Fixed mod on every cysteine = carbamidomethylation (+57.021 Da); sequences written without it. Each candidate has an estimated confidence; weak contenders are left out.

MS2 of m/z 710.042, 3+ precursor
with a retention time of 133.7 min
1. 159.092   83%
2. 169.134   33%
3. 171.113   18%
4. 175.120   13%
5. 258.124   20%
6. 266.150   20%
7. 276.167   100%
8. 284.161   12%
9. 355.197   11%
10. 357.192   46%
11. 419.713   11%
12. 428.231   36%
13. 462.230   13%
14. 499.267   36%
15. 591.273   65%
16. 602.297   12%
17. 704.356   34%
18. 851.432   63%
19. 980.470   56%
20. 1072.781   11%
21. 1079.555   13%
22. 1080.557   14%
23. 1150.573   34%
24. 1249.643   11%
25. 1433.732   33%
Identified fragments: 276.167 = y_2 | 159.092 = imm. W | 591.273 = y_5 | 851.432 = y_7 | 980.470 = y_8 | 357.192 = b_3 | 428.231 = b_4 | 499.267 = b_5 | 704.356 = y_6 | 1150.573 = y_10 | 1433.732 = y_13 | 266.150 = internal-VPS-H2O | 258.124 = internal-WA | 171.113 = b_2 | 175.120 = y_1 | 462.230 = y_4 | 284.161 = internal-VPS | 1249.643 = y_11 | 355.197 = internal-PSVA
Proposed peptide: AVWAAPVPSVAVEFLEADTR
Chance of being right: 99%
Mods: none
Calculated monoisotopic mass: 2127.1001 Da
Intensity explained: 88%
Bond coverage: 14 of 19
From protein: Activator of Hsp90 ATPase 1 family protein (Pden_1216, A1B1C7)
Precursor neutral mass: 2127.104 Da
Stretches of unproven order: A1-V2, P6-V7, P8-S9, A11-V12, A17-D18

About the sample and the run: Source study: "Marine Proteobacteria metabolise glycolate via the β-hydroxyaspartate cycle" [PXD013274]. Source species: Paracoccus denitrificans PD1222. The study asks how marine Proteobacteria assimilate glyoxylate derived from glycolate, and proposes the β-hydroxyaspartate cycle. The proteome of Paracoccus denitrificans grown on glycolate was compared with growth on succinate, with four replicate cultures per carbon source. Sample details: strain: PD1222; material: cells; time: mid-exponential phase; extract: SDS lysate, tryptic peptides (SP3). Proteolytic enzyme: trypsin. Spectrometer: Q Exactive.